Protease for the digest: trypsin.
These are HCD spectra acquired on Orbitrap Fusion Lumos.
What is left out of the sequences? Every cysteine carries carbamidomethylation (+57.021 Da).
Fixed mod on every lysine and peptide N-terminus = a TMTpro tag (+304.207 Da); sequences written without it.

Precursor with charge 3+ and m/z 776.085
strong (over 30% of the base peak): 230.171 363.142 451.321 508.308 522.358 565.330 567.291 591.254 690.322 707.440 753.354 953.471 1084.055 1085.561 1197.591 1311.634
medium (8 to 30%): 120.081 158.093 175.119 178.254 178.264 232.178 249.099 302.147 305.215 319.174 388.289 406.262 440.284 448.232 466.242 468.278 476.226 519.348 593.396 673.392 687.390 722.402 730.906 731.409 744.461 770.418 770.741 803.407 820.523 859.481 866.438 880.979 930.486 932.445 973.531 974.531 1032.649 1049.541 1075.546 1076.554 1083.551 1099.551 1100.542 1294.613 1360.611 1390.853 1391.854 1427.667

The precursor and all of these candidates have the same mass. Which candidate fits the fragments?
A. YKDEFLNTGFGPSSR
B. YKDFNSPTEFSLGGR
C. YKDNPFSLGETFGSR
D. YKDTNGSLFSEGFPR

Selected: C, YKDNPFSLGETFGSR.

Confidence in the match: 99%
Annotated peaks:
| m/z | ion |
|---|---|
| 120.081 | imm F |
| 158.093 | y1-NH3 |
| 175.119 | y1 |
| 302.147 | y3-NH3 |
| 305.215 | whole tag |
| 319.174 | y3 |
| 440.284 | a1 |
| 448.232 | y4-H2O |
| 466.242 | y4 |
| 468.278 | b1 |
| 476.226 | y13^3+ |
| 508.308 | b3^2+ |
| 565.330 | b4^2+ |
| 567.291 | y5 |
| 687.390 | b6^2+ |
| 730.906 | b7^2+ |
| 731.409 | b7^2+ 13C |
| 753.354 | y7 |
| 866.438 | y8 |
| 953.471 | y9 |
| 1100.542 | y10 |
| 1197.591 | y11 |
| 1294.613 | y12-NH3 |
| 1311.634 | y12 |